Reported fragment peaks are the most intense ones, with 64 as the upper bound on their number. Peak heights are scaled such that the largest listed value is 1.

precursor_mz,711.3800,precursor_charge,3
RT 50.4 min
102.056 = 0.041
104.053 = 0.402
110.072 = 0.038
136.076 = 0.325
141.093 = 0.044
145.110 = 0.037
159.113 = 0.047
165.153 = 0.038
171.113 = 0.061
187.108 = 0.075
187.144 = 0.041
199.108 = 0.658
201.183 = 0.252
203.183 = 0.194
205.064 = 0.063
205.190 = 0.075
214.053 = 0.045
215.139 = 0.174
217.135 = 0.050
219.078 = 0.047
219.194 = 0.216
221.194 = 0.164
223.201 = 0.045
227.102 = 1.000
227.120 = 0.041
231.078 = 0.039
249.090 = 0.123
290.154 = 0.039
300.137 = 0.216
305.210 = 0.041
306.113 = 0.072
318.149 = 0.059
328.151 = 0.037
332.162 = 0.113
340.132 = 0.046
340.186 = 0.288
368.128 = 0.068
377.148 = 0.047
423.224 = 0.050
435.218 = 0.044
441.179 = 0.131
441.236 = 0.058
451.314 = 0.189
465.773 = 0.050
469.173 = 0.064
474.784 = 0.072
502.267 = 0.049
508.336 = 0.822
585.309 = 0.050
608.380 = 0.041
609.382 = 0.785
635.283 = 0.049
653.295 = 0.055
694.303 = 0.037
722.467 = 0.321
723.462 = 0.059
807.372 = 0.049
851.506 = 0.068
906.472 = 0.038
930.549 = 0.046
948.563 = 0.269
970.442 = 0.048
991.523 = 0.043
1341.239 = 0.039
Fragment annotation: 451.31 y(1); 508.34 y(2); 609.38 y(3); 722.47 y(4); 851.51 y(5); 948.56 y(6); 474.78 y(6)^2; 187.11 b(2); 318.15 b(3); 502.27 b(5); 807.37 b(8); 970.44 b(9); 930.55 y(6)-H2O; 465.77 y(6)-H2O^2; 300.14 b(3)-H2O; 585.31 b(6)-H2O; 159.11 a(2); 290.15 a(3); 171.11 internal-TP-CO; 187.14 internal-IT-CO; 199.11 internal-TP; 205.06 internal-M(ox)G; 215.14 internal-IT; 219.08 internal-SM; 227.10 internal-PE; 231.08 internal-TM(ox)-H2O; 249.09 internal-TM(ox); 328.15 internal-TPE; 332.16 internal-SML; 340.19 internal-PEI; 368.13 internal-M(ox)GY; 377.15 internal-ATM(ox)G; 435.22 internal-GYIT; 441.24 internal-ITPE; 469.17 internal-TM(ox)GY; 102.06 E immonium; 104.05 M immonium; 136.08 Y immonium; 305.21 intact tag
Best hit: VSMLATM(ox)GYITPEITGK(itraq8) - 80%; else VSMLATM(ox)GYITPELTGK(itraq8) - 20%

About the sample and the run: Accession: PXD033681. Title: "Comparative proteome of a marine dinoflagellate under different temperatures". Derived from Prorocentrum donghaiense. Sample details: material: cells; medium: K medium in filtered seawater (30 psu); itraq mix: 19, 22, 25 and 28 °C, two biological replicates each. Digestion of the proteins employed trypsin. Spectra were acquired by HCD fragmentation; the instrument was Q Exactive.